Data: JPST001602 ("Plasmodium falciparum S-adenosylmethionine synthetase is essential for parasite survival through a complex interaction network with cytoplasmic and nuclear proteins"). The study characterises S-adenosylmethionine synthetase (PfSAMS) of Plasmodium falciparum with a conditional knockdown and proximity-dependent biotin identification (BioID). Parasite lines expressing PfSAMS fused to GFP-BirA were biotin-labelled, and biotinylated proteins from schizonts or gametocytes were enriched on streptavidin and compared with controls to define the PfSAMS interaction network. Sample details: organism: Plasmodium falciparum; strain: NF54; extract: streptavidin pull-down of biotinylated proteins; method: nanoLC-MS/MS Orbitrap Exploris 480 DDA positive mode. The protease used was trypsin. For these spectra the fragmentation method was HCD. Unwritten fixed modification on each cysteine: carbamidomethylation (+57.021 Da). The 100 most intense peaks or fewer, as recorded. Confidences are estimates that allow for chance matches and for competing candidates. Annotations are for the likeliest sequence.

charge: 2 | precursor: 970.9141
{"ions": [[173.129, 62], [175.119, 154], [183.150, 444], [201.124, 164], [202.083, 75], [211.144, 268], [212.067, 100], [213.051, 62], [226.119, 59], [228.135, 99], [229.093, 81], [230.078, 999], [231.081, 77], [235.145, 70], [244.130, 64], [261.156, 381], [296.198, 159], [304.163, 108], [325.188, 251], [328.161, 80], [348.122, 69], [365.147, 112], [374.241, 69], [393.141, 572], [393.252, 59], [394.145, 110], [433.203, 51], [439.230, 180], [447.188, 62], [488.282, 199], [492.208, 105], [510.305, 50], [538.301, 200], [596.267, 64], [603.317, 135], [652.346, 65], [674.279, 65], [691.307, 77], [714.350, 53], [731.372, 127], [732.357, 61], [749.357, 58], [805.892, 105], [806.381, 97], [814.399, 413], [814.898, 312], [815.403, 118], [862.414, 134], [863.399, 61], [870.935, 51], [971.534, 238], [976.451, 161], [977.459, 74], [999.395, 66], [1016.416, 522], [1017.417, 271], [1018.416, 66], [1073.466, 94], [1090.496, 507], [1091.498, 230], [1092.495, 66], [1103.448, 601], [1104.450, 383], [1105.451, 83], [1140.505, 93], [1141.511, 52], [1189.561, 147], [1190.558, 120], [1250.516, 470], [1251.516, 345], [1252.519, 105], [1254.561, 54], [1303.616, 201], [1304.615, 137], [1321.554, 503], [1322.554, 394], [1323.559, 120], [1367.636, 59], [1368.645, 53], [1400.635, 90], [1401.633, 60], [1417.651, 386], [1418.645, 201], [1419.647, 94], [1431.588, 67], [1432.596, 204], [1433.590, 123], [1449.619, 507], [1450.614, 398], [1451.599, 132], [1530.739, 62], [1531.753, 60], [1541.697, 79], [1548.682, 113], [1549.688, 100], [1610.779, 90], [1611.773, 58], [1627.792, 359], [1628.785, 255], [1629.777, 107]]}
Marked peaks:
175.119 → y(1) +R
304.163 → y(2) +E
433.203 → y(3) +E
596.267 → y(4) +Y
1016.416 → y(7) +PCY
1103.448 → y(8) +S
1250.516 → y(9) +F
1321.554 → y(10) +A
1449.619 → y(11) +Q
1548.682 → y(12) +V
230.078 → b(2) +DN
393.141 → b(3) +Y
492.208 → b(4) +V
691.307 → b(6) +QA
999.395 → y(7)-NH3
1432.596 → y(11)-NH3
212.067 → b(2)-H2O
213.051 → b(2)-NH3
674.279 → b(6)-NH3
202.083 → a(2)
365.147 → a(3)
228.135 → internal VQ
231.081 → b(2) iso1
394.145 → b(3) iso1
1017.417 → y(7) iso1
1018.416 → y(7) iso2
1104.450 → y(8) iso1
1105.451 → y(8) iso2
1251.516 → y(9) iso1
1252.519 → y(9) iso2
1322.554 → y(10) iso1
1323.559 → y(10) iso2
1433.590 → y(11)-NH3 iso1
1450.614 → y(11) iso1
1549.688 → y(12) iso1
Peptide: DNYVQAFSPCYYEER, very high, 99%
Share of listed intensity explained: 47%
Cleavages seen: 11 of 14
Stretches of unproven order: D1-N2, P9-Y11
Further peaks fit a co-eluting peptide: LSIPINNVNNMQDNINK, charge 2, m/z 971.00; its peaks: b(2) 201.124, y(2) 261.156, y(3) 374.241, y(4) 488.282, y(6) 731.372, y(7) 862.414, y(8) 976.451, y(9) 1090.496, y(10) 1189.561, y(11) 1303.616, y(12) 1417.651, y(13) 1530.739, y(14) 1627.792